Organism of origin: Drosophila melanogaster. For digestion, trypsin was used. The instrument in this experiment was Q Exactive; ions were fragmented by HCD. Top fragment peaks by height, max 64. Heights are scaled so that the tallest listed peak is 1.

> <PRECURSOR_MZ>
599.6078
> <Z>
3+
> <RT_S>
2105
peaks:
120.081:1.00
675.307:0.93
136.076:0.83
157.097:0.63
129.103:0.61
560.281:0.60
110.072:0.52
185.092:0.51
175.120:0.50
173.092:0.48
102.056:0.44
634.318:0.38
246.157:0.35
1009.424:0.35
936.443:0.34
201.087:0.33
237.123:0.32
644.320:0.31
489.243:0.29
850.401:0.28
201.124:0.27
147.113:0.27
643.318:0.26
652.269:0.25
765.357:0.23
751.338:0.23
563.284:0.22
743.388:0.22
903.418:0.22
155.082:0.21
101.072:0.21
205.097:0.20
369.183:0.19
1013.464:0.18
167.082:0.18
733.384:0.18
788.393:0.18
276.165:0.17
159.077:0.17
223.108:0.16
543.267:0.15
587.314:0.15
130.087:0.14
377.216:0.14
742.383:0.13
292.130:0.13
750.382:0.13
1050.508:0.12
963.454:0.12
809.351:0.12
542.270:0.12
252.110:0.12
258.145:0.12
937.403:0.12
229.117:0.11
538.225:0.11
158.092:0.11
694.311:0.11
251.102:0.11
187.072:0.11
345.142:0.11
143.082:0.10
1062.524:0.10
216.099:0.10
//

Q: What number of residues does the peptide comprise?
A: Peptide length = 16 residues.

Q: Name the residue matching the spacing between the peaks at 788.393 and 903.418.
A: They sit 115.025 apart, and that matches aspartate (D) (residue mass 115.027).

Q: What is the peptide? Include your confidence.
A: AEEAHNIEDIDANEAR
Posterior probability: 99%

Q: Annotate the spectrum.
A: y(1) 175.120, y(2) 246.157, y(4) 489.243, y(5) 560.281, y(6) 675.307, y(7) 788.393, y(8) 903.418, b(2) 201.087, b(5) 538.225, b(6) 652.269, b(7) 765.357, b(9) 1009.424, y(1)-NH3 158.092, y(5)-H2O 542.270, a(2) 173.092, Imm-E 102.056, Imm-H 110.072